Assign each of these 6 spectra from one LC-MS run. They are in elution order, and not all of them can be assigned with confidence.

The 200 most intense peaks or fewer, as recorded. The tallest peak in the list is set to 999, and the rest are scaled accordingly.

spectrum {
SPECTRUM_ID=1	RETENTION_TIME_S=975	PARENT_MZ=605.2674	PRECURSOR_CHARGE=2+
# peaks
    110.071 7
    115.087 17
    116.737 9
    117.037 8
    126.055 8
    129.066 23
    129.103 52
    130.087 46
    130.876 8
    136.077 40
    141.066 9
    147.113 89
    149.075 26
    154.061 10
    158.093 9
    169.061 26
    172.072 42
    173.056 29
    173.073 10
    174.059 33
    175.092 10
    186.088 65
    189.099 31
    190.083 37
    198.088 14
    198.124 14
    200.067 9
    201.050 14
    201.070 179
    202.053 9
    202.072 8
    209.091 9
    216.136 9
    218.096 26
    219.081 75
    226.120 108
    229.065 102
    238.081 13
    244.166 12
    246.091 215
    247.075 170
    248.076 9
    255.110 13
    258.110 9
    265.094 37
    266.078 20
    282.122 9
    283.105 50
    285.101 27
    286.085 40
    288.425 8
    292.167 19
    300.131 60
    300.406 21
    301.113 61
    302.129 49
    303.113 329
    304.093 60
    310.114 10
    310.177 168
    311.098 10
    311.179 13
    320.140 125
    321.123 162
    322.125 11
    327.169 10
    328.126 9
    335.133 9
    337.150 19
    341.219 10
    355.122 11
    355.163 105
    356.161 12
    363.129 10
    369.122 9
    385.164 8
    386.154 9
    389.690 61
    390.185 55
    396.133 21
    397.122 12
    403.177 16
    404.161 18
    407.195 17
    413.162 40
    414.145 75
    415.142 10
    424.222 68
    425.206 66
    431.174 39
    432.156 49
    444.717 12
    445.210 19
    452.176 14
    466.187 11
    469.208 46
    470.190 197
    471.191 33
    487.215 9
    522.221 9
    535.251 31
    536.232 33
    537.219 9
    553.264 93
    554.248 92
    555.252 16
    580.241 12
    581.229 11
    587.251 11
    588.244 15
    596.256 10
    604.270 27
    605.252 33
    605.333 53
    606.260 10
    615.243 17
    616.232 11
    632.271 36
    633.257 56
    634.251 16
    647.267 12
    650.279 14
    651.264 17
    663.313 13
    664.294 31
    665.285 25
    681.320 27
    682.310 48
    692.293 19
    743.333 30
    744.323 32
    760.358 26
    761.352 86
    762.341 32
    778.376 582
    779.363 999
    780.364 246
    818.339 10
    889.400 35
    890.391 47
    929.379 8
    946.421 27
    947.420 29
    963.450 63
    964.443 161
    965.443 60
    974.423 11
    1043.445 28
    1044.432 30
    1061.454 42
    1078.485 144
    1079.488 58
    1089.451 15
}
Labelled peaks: y1 at 147.113, y2 at 310.177, y3 at 425.206, y4 at 554.248, y5 at 682.310, y6 at 779.363, y6^2+ at 390.185, y8 at 964.443, y9 at 1078.485, b2 at 246.091, b3 at 303.113, b4 at 431.174, y1-18 at 129.103, y1-17 at 130.087, y2-18 at 292.167, y3-18 at 407.195, y4-18 at 536.232, y4-17 at 537.219, y5-18 at 664.294, y5-17 at 665.285, y6-18 at 761.352, y6-17 at 762.341, y7-18 at 889.400, y7-17 at 890.391, y7-18^2+ at 445.210, y8-18 at 946.421, y8-17 at 947.420, y9-17 at 1061.454, b2-17 at 229.065, b3-18 at 285.101, b3-17 at 286.085, b4-18 at 413.162, b4-17 at 414.145, a2 at 218.096, a4 at 403.177, parent-18^2+ at 596.256, int(GQ-28) at 158.093, int(NG) at 172.072, int(GQ) at 186.088, int(QP-28) at 198.124, int(QP) at 226.120, int(QE) at 258.110, int(NGQ) at 300.131, int(PQE-18) at 337.150, int(PQE) at 355.163, int(PQEN[+0.9840]) at 470.190, int(PQEN[+0.9840]Y) at 633.257, imm(Y) at 136.077, y2 isotope at 311.179, int(PQEN[+0.9840]) isotope at 471.191, y4 isotope at 555.252, y6 isotope at 780.364, y8 isotope at 965.443, y9 isotope at 1079.488
Peptide candidates:
1. MNGQPQEN[+0.9840]YK (confidence 0.70)
2. MNGQPQ[+0.9840]ENYK (confidence 0.25)
The site of the modification is ambiguous.

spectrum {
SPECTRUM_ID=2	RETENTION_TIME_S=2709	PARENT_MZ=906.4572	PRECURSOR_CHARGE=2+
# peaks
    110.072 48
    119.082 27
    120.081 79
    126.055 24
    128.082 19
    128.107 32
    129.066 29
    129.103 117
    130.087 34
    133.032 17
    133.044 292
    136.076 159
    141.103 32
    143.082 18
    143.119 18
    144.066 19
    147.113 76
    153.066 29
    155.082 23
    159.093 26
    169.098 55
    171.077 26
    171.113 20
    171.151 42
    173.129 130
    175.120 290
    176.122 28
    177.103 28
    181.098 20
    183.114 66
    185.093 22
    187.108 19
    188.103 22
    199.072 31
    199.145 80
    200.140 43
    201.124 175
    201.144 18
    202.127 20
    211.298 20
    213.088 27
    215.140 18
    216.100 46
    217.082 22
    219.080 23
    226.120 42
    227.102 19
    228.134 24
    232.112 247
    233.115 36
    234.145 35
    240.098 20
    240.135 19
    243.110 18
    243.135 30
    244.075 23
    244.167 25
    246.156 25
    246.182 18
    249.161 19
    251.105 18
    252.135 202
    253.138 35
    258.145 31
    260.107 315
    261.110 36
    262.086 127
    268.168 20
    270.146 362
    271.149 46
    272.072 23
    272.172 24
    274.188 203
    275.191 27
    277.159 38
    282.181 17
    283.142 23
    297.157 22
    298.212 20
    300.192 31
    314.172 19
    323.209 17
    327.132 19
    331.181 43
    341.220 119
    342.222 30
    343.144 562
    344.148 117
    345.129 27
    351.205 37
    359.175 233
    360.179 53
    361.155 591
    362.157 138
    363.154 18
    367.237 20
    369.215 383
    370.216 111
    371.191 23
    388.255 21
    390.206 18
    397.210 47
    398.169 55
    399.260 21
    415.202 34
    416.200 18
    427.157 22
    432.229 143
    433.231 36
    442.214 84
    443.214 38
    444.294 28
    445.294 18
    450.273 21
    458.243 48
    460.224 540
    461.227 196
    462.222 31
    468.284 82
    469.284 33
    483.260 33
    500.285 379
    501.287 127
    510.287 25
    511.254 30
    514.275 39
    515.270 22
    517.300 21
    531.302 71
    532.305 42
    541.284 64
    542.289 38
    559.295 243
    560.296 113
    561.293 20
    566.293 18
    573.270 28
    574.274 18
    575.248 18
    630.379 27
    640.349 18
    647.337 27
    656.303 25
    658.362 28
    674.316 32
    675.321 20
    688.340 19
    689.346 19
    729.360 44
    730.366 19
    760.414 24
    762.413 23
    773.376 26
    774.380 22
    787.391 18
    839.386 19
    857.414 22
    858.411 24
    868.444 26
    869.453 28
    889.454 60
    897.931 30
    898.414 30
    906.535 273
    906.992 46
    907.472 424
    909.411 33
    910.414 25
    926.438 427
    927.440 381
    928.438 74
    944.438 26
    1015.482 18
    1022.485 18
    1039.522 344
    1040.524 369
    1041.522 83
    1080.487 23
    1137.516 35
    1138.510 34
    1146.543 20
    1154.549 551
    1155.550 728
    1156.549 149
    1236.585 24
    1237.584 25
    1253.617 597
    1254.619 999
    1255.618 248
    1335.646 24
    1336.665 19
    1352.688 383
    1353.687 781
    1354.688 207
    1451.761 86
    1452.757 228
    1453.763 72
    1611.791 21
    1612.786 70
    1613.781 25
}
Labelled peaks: no ion series assigned
Peptide candidates: unassigned

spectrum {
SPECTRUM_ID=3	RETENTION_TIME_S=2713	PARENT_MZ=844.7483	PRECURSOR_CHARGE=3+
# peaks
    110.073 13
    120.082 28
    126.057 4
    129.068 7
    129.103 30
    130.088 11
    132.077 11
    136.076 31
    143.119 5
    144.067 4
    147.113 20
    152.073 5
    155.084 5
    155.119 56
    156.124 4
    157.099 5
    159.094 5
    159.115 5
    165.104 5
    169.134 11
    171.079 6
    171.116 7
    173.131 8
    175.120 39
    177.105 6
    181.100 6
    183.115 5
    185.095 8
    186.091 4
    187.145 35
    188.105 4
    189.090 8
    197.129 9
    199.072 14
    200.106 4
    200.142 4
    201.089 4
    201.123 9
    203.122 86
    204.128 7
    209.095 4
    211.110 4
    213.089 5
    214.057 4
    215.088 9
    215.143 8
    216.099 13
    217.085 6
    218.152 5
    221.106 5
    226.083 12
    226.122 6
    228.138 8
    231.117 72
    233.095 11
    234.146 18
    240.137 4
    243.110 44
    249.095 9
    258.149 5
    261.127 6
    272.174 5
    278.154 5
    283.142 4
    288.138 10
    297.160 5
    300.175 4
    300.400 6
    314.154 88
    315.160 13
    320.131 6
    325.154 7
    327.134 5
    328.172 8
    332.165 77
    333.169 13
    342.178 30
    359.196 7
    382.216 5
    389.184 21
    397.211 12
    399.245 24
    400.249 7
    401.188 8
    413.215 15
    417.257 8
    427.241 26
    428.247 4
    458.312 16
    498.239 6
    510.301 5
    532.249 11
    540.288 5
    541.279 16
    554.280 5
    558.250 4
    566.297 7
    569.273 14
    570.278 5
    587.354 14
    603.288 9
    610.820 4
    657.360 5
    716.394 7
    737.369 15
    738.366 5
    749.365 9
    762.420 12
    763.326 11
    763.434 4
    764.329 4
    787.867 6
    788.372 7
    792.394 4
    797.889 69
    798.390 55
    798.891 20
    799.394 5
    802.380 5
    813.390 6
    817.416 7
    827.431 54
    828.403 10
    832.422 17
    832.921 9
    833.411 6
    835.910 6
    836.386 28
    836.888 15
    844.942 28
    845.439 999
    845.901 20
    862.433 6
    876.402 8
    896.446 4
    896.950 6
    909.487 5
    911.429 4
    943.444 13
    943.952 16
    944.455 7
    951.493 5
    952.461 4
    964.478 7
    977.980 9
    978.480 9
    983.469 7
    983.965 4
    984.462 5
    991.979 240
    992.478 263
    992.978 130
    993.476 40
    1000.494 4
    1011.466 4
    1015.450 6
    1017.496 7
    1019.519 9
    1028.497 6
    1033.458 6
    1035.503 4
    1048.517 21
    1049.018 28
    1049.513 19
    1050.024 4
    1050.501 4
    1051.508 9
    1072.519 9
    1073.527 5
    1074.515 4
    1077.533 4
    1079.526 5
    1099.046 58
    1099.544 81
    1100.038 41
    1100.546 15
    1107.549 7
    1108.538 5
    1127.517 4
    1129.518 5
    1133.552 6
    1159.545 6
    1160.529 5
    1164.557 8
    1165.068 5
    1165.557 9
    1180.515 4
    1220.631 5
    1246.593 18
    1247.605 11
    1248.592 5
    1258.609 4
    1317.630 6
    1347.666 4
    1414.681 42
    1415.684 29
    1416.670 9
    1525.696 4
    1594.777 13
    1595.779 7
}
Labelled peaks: y1 at 175.120, y5 at 532.249, y6 at 603.288, y7 at 763.326, y8 at 876.402, y10 at 1072.519, y11 at 1159.545, y12 at 1246.593, y13 at 1317.630, y14 at 1414.681, b2 at 231.117, b3 at 332.165, b3-18 at 314.154, b4-18 at 427.241, a2 at 203.122, int(GGQ) at 243.110, int(PYQ) at 389.184, int(PVIC[+57.0215]A) at 541.279, imm(Y) at 136.076, b3-18 isotope at 315.160, b3 isotope at 333.169, b4-18 isotope at 428.247, y7 isotope at 764.329, y10 isotope at 1073.527, y12 isotope at 1247.605, y14 isotope at 1415.684
Peptide candidates:
1. VMTIPYQPM[+57.0215]PASSPVIC[+57.0215]AGGQDR (confidence 0.35)

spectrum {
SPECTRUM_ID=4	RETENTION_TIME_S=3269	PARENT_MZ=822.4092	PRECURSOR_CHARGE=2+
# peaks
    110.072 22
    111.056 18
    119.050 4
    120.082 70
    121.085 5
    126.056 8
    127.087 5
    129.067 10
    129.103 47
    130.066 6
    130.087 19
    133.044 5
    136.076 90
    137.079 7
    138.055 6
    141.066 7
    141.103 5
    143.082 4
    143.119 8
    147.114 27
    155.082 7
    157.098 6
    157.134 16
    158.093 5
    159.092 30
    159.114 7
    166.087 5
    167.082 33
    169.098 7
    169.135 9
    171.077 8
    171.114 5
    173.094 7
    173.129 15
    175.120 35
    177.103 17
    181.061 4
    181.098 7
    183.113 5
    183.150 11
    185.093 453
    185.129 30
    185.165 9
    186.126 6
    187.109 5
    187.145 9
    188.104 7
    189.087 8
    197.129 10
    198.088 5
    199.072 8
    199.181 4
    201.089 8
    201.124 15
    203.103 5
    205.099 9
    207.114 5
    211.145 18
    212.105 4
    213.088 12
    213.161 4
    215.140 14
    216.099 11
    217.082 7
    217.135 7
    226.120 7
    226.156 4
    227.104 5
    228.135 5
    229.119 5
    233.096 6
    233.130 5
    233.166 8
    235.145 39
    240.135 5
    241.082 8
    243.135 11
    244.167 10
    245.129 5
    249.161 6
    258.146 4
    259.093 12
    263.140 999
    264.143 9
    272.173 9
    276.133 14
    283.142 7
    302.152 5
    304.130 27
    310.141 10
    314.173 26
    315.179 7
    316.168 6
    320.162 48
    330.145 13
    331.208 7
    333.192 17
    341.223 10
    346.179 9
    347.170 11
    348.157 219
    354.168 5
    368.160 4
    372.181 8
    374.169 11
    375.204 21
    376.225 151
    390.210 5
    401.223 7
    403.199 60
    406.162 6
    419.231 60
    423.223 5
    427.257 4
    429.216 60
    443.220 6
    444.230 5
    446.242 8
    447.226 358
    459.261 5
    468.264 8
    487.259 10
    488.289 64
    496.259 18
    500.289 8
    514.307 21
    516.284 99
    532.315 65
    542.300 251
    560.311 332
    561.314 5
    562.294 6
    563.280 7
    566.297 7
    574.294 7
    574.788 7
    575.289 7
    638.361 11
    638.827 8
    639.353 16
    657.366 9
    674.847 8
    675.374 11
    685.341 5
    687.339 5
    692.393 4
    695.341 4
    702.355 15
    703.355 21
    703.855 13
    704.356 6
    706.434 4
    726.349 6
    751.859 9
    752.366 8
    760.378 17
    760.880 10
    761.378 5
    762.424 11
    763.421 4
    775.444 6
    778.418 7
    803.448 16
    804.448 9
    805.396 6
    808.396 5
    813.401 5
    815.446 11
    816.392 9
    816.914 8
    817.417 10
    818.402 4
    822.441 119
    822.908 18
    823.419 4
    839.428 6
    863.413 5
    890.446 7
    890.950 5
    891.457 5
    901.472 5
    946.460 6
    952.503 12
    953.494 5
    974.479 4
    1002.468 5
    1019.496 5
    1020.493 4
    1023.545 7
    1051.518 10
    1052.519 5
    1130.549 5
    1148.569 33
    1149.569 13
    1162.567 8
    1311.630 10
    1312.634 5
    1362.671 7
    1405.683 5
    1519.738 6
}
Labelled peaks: y1 at 147.114, y4 at 563.280, y5 at 726.349, y6 at 839.428, y8 at 1051.518, y9 at 1148.569, y9^2+ at 574.788, b2 at 186.126, b3 at 333.192, b4 at 496.259, b7 at 805.396, b7^2+ at 403.199, b11 at 1311.630, y1-18 at 129.103, y1-17 at 130.087, y3-18 at 444.230, y9-18 at 1130.549, b2-17 at 169.098, b3-17 at 316.168, a4 at 468.264, parent-18^2+ at 813.401, imm(F) at 120.082, imm(Y) at 136.076, imm(W) at 159.092, imm(F) isotope at 121.085, imm(Y) isotope at 137.079, y9^2+ isotope at 575.289, y8 isotope at 1052.519, y9 isotope at 1149.569, b11 isotope at 1312.634
Peptide candidates:
1. KGFYPPDIYTEWK (confidence 0.50)

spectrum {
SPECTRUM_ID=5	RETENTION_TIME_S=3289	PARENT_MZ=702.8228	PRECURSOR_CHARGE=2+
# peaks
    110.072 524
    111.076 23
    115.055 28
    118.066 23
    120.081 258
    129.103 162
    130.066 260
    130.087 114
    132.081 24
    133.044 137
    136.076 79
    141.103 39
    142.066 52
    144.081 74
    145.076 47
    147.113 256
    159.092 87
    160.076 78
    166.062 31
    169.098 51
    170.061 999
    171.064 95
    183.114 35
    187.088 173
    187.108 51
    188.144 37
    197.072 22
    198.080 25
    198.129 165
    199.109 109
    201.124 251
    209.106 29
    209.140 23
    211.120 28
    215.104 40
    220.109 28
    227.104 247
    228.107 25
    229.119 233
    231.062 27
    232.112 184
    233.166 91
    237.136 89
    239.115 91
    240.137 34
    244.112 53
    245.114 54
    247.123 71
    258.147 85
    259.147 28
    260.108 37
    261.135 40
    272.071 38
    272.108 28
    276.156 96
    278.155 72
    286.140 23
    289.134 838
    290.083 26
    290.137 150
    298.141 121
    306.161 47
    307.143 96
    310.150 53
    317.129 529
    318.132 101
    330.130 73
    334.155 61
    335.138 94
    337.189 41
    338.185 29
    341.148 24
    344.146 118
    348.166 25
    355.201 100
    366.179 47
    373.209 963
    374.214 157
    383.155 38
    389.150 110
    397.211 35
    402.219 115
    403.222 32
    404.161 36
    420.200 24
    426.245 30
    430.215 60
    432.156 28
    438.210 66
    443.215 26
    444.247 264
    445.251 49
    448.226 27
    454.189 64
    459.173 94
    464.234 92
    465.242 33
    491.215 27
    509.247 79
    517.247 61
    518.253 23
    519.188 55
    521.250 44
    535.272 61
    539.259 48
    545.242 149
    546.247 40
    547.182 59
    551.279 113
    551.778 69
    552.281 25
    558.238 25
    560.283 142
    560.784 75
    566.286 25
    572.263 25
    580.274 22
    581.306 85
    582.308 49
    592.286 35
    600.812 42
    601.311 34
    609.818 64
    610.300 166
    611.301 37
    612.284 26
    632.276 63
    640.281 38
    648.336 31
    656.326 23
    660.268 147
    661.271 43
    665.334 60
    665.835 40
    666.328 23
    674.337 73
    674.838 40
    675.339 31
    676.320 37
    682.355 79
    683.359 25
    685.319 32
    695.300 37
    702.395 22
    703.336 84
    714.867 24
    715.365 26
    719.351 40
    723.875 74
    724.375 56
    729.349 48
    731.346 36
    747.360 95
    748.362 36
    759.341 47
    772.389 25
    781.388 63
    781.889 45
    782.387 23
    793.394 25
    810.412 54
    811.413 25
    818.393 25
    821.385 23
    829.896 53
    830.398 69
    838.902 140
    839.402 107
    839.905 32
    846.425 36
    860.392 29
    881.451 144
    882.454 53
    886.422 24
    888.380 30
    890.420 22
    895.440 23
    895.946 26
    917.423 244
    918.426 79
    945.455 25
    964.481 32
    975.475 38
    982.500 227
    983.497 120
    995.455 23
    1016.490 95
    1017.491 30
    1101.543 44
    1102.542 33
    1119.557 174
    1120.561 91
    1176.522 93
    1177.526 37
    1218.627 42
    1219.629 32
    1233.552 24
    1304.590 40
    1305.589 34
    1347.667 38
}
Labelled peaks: y1 at 147.113, y2 at 278.155, y3 at 464.234, y4 at 535.272, y8 at 917.423, y9 at 1016.490, y10 at 1176.522, b2 at 229.119, b3 at 389.150, b5 at 545.242, b6 at 660.268, y1-18 at 129.103, y1-17 at 130.087, a2 at 201.124, a5 at 517.247, a6 at 632.276, imm(C(cam)) at 133.044, imm(W) at 159.092, y3 isotope at 465.242, a5 isotope at 518.253, b5 isotope at 546.247, b6 isotope at 661.271, y8 isotope at 918.426, y9 isotope at 1017.491, y10 isotope at 1177.526
Peptide candidates:
1. VEC[+57.0215]VGDD[-18.0106]IAWMK (confidence 0.60)
2. VEC[+57.0215]VGD[-18.0106]DIAWMK (confidence 0.30)
The site of the modification is ambiguous.

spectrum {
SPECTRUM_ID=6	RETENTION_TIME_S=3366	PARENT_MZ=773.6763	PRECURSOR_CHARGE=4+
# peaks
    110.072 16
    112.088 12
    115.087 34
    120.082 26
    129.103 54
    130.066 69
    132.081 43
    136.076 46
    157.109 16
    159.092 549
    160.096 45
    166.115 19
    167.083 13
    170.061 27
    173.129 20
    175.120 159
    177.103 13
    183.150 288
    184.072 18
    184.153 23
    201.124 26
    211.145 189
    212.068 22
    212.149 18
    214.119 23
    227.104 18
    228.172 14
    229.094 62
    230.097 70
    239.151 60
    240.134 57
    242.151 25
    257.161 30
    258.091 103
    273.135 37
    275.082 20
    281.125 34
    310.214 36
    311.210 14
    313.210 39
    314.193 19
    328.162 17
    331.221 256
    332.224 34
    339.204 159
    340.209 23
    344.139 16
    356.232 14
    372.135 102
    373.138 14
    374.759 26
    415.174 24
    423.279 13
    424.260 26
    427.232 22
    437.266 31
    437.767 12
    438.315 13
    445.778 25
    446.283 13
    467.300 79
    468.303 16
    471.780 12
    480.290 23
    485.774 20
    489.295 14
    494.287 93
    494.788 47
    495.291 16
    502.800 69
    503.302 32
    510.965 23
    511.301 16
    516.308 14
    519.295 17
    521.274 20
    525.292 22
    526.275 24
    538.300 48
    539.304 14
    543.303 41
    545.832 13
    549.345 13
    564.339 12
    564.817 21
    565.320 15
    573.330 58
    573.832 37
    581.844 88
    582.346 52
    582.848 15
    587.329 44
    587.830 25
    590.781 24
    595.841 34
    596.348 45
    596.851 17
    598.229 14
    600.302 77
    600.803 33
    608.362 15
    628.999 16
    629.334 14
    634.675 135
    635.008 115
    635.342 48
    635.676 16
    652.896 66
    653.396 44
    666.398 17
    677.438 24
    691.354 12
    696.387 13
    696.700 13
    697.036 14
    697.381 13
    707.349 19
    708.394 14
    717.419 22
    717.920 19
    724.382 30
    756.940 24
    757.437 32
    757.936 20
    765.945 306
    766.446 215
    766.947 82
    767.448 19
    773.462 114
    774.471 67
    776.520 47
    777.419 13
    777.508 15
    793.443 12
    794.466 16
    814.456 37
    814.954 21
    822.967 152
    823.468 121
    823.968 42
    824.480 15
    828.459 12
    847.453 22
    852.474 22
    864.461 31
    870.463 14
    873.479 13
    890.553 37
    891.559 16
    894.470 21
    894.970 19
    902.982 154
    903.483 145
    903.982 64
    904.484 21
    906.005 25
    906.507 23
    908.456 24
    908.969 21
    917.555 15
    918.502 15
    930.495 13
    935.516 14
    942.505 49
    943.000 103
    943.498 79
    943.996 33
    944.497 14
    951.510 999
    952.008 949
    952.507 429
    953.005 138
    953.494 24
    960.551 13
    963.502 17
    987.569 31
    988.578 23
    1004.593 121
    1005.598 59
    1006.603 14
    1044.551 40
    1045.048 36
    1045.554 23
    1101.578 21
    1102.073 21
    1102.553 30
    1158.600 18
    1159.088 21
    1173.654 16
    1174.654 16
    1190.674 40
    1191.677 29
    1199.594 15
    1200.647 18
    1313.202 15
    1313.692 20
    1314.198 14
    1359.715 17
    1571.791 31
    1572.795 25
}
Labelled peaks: y1 at 175.120, y2 at 331.221, y2^2+ at 166.115, y4 at 543.303, y6 at 793.443, y9^2+ at 545.832, y11^2+ at 652.896, y12^2+ at 717.419, y13^2+ at 765.945, y13^3+ at 510.965, y14^2+ at 822.967, y15^2+ at 902.982, y16^2+ at 951.510, y16^3+ at 634.675, y17^2+ at 1044.551, y17^3+ at 696.700, y18^2+ at 1101.578, y19^2+ at 1158.600, y22^2+ at 1313.202, y23^3+ at 918.502, b2 at 211.145, b3 at 339.204, b4 at 467.300, b6 at 677.438, b8 at 890.553, b8^2+ at 445.778, b9 at 1004.593, b9^2+ at 502.800, b10 at 1190.674, b10^2+ at 595.841, b12^2+ at 724.382, y1-18 at 157.109, y2-18 at 313.210, y2-17 at 314.193, y4-18 at 525.292, y4-17 at 526.275, y7-17 at 847.453, y8-17 at 960.551, y13-18^2+ at 756.940, y13-17^2+ at 757.437, y14-17^2+ at 814.456, y15-17^2+ at 894.470, y16-18^2+ at 942.505, y16-17^2+ at 943.000, b8-17^2+ at 437.266, b9-17 at 987.569, b9-17^2+ at 494.287, b10-17 at 1173.654, b10-17^2+ at 587.329, a2 at 183.150, a3 at 311.210, int(VN) at 214.119, int(PE) at 227.104, int(NN) at 229.094, int(PC[+57.0215]-28) at 230.097, int(LQ) at 242.151, int(QK) at 257.161, int(PC[+57.0215]) at 258.091, int(C[+57.0215]N) at 275.082, int(PLV) at 310.214, int(VNN) at 328.162, int(PC[+57.0215]N) at 372.135, int(NNW) at 415.174, int(PLVN) at 424.260, int(PLVNN) at 538.300, int(PC[+57.0215]NPE) at 598.229, imm(H) at 110.072, imm(R-17) at 112.088, imm(W) at 159.092, imm(W) isotope at 160.096, a2 isotope at 184.153, b2 isotope at 212.149, y2 isotope at 332.224, b3 isotope at 340.209, int(PC[+57.0215]N) isotope at 373.138, b8-17^2+ isotope at 437.767, b8^2+ isotope at 446.283, b4 isotope at 468.303, b9-17^2+ isotope at 494.788, b9-17^2+ 2nd isotope at 495.291, b9^2+ isotope at 503.302, y13^3+ isotope at 511.301, int(PLVNN) isotope at 539.304, b10-17^2+ isotope at 587.830, b10^2+ isotope at 596.348, b10^2+ 2nd isotope at 596.851, y16^3+ isotope at 635.008, y16^3+ 2nd isotope at 635.342, y16^3+ 3rd isotope at 635.676, y11^2+ isotope at 653.396, y17^3+ isotope at 697.036, y12^2+ isotope at 717.920, y13-17^2+ isotope at 757.936, y13^2+ isotope at 766.446, y13^2+ 2nd isotope at 766.947, y13^2+ 3rd isotope at 767.448, y14-17^2+ isotope at 814.954, y14^2+ isotope at 823.468, y14^2+ 2nd isotope at 823.968, b8 isotope at 891.559, y15-17^2+ isotope at 894.970, y15^2+ isotope at 903.483, y15^2+ 2nd isotope at 903.982, y15^2+ 3rd isotope at 904.484, y16-17^2+ isotope at 943.498, y16-17^2+ 2nd isotope at 943.996, y16-17^2+ 3rd isotope at 944.497, y16^2+ isotope at 952.008, y16^2+ 2nd isotope at 952.507, y16^2+ 3rd isotope at 953.005, b9-17 isotope at 988.578, b9 isotope at 1005.598, b9 2nd isotope at 1006.603, y17^2+ isotope at 1045.048, y17^2+ 2nd isotope at 1045.554, y18^2+ isotope at 1102.073, b10-17 isotope at 1174.654, b10 isotope at 1191.677
Peptide candidates:
1. PLQKPLVNNWPC[+57.0215]NPELTLIAHLPDRR (confidence 0.99)

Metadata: This one is from Homo sapiens. The peptides come from proteins digested with trypsin. Spectra were recorded on Q Exactive using HCD fragmentation.